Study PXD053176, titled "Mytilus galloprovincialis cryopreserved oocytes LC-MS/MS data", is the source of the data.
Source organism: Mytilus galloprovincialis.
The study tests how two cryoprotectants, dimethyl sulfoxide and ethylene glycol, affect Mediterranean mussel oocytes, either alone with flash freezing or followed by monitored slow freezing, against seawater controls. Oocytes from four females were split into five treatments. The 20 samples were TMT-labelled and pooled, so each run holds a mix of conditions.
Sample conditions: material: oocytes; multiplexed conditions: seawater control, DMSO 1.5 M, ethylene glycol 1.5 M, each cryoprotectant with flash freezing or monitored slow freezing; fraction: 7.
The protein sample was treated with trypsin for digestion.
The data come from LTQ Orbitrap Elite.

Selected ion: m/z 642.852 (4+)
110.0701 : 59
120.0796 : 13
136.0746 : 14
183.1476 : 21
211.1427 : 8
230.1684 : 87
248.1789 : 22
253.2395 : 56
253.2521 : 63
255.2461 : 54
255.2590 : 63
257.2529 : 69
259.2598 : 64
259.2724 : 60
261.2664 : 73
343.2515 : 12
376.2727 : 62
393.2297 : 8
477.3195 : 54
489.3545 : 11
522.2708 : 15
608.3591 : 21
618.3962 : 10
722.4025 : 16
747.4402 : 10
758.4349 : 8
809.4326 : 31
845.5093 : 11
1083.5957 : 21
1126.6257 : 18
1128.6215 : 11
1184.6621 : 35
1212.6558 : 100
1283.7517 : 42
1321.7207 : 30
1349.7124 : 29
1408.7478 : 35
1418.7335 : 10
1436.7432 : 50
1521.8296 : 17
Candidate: [+229.1629]-YEFGK[+229.1629]EHSLPLSNMTK[+229.1629] - 99%
Mods: a TMT 6/10/11-plex tag on the N-terminus, a TMT 6/10/11-plex tag on K5 and a TMT 6/10/11-plex tag on K16; Chemical formula: C108[13C]12H189N24[15N]3O32S; Theoretical neutral mass: 2567.4026 Da; Matched intensity: 48%; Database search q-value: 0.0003; From protein: NADH dehydrogenase [ubiquinone] 1 alpha subcomplex subunit 2 (MGAL_10B011234, A0A8B6D4K7); Species: Mytilus galloprovincialis; Order not shown by the fragments: F3-E6, L9-L11
Matched peaks: y1 = 376.2727; y2 = 477.3195; y3 = 608.3591; y4 = 722.4025; y5 = 809.4326; b1 = 393.2297; b2 = 522.2708; b6 = 1212.6558; b7 = 1349.7124; b8 = 1436.7432; b8-H2O = 1418.7335; a6 = 1184.6621; a7 = 1321.7207; a8 = 1408.7478; immonium H = 110.0701; immonium F = 120.0796; immonium Y = 136.0746; whole tag = 230.1684